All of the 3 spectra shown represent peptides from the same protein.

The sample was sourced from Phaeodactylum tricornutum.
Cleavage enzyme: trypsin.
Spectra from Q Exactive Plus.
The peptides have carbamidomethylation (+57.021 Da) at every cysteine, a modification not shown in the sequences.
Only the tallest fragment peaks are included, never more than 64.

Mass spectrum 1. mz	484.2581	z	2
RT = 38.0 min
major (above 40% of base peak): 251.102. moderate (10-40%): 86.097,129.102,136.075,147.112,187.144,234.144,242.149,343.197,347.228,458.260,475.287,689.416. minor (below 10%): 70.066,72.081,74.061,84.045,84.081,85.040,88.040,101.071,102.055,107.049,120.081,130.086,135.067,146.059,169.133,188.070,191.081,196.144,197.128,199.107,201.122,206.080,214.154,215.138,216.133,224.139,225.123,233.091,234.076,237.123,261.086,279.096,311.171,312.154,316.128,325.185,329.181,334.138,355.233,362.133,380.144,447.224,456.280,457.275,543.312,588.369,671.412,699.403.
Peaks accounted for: 74.061 [imm T], 84.045 [imm Q-NH3], 84.081 [imm K-NH3], 86.097 [imm L/I], 88.040 [a1], 101.071 [imm Q], 129.102 [y1-H2O], 130.086 [y1-NH3], 136.075 [imm Y], 147.112 [y1], 187.144 [TI-CO internal], 197.128 [TI-H2O internal], 201.122 [LS internal], 214.154 [IQ-CO internal], 215.138 [TI internal], 216.133 [y2-H2O], 234.144 [y2], 242.149 [IQ internal], 251.102 [a2], 261.086 [b2-H2O], 279.096 [b2], 311.171 [QLS-H2O internal], 325.185 [TIQ-H2O internal], 329.181 [QLS internal], 343.197 [TIQ internal], 347.228 [y3], 355.233 [IQL internal], 362.133 [b3-H2O], 380.144 [b3], 456.280 [TIQL internal], 457.275 [y4-H2O], 458.260 [y4-NH3], 475.287 [y4], 588.369 [y5], 671.412 [y6-H2O], 689.416 [y6]
Potential peptides: {"DYTIQLSK": "99%"}

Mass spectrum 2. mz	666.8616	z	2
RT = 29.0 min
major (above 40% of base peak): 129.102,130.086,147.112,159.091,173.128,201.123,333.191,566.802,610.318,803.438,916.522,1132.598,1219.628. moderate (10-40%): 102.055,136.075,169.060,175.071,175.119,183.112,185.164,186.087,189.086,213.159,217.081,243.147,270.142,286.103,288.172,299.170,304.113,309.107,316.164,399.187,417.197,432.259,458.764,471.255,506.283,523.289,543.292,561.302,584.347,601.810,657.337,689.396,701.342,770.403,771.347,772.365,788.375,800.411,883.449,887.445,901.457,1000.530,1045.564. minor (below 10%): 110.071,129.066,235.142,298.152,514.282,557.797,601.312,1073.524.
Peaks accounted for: 102.055 [imm E], 129.102 [y1-H2O], 130.086 [y1-NH3], 147.112 [y1], 159.091 [imm W], 173.128 [a2], 175.071 [SS internal], 183.112 [b2-H2O], 189.086 [SE-CO internal], 201.123 [b2], 217.081 [SE internal], 243.147 [NK internal], 270.142 [b3-H2O], 286.103 [SSE-H2O internal], 304.113 [SSE internal], 316.164 [y2-NH3], 333.191 [y2], 399.187 [b4-H2O], 417.197 [b4], 432.259 [y3], 458.764 [y7 2+], 471.255 [NKEV internal], 514.282 [y8-H2O 2+], 523.289 [y8 2+], 543.292 [y4-H2O], 557.797 [y9-H2O 2+], 561.302 [y4], 566.802 [y9 2+], 601.312 [y10-H2O 2+], 601.810 [y10-NH3 2+], 610.318 [y10 2+], 689.396 [y5], 803.438 [y6], 883.449 [b8-H2O], 901.457 [b8], 916.522 [y7], 1000.530 [b9], 1045.564 [y8], 1132.598 [y9], 1219.628 [y10]
Potential peptides: {"ISSELNKEVWK": "99%"}

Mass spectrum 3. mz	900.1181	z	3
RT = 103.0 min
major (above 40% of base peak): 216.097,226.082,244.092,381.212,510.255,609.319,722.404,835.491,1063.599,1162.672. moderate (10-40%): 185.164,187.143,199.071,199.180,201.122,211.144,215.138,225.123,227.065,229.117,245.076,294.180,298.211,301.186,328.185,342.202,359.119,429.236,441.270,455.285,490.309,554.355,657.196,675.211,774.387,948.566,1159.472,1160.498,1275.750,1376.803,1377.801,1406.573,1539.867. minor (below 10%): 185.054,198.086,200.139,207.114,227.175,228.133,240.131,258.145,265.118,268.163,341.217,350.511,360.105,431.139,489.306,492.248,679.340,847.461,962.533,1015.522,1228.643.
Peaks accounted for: 187.143 [TL-CO internal], 199.180 [IL-CO internal], 201.122 [DI-CO internal], 215.138 [TL internal], 216.097 [a2], 226.082 [b2-H2O], 227.065 [b2-NH3], 227.175 [IL internal], 229.117 [DI internal], 244.092 [b2], 245.076 [ED internal], 258.145 [EK internal], 265.118 [YT internal], 294.180 [y2], 328.185 [LVD internal], 342.202 [DIL internal], 359.119 [b3], 360.105 [DED internal], 381.212 [y3], 429.236 [TLVD internal], 431.139 [DEDA internal], 441.270 [LVDI internal], 455.285 [DILI internal], 492.248 [y4-H2O], 510.255 [y4], 609.319 [y5], 657.196 [b6-NH3], 722.404 [y6], 835.491 [y7], 948.566 [y8], 1063.599 [y9], 1159.472 [b10], 1162.672 [y10], 1275.750 [y11], 1376.803 [y12], 1377.801 [y12 isotope], 1406.573 [b12-NH3], 1539.867 [y13]
Potential peptides: {"NEDEDADEKLYTLVDILIVESFK": "99%"}

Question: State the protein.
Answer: 60S ribosomal protein L31 (PTTT1_LOCUS38101, A0A8J9TTG2).

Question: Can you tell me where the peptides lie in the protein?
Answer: DYTIQLSK (14-21), ISSELNKEVWK (54-64), NEDEDADEKLYTLVDILIVESFK (83-105).

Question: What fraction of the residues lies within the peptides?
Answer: Of the 115 residues in the protein, the peptides cover 42, or 37%.